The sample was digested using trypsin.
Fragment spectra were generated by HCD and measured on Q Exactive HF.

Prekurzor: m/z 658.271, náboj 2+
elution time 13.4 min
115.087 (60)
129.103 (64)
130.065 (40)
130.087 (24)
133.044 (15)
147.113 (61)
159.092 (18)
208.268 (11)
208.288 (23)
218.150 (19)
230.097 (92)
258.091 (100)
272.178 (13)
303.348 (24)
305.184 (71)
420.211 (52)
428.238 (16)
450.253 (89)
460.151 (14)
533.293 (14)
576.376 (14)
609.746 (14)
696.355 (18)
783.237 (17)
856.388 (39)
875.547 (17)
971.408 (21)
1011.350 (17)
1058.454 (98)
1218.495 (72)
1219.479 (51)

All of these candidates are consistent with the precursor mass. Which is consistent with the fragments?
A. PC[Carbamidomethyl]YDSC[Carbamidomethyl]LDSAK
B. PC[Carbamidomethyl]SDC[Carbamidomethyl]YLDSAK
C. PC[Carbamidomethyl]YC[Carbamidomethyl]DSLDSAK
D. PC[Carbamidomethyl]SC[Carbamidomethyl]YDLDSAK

Candidate B. The counts of b and y ions that match are 11 for A, 15 for B, 11 for C and 12 for D.

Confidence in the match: 0.99
Annotation: 129.103 -> y(1)-H2O | 130.087 -> y(1)-NH3 | 133.044 -> imm. C(cam) | 147.113 -> y(1) | 218.150 -> y(2) | 230.097 -> a(2) | 258.091 -> b(2) | 305.184 -> y(3) | 420.211 -> y(4) | 460.151 -> b(4) | 533.293 -> y(5) | 609.746 -> y(10)^2 | 696.355 -> y(6) | 783.237 -> b(6) | 856.388 -> y(7) | 971.408 -> y(8) | 1011.350 -> b(8) | 1058.454 -> y(9) | 1218.495 -> y(10)